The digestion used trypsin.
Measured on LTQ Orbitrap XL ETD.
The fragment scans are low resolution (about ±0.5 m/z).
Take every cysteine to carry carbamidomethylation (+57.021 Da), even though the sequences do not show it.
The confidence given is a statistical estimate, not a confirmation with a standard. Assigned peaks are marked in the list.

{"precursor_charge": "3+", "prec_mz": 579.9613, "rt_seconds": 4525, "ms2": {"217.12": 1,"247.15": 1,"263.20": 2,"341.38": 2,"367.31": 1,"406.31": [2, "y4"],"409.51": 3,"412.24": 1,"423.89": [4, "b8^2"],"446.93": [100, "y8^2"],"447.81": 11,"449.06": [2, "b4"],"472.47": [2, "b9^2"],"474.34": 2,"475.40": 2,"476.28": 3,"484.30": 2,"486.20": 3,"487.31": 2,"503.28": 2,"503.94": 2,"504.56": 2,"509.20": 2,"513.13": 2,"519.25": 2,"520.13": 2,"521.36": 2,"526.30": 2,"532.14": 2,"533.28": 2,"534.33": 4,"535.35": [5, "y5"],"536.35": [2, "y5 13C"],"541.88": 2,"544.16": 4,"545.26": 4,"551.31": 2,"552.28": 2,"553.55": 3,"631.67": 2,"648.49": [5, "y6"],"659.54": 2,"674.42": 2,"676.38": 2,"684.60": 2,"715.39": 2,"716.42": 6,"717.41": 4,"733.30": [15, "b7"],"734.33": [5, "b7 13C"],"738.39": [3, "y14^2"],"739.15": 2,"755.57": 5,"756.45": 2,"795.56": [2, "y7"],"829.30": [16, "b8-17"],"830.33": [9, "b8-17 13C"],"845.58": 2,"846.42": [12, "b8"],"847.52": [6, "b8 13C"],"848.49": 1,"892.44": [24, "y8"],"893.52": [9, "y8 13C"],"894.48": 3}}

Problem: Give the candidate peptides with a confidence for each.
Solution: DFADNLGIPFLETSAK
Posterior probability: 99%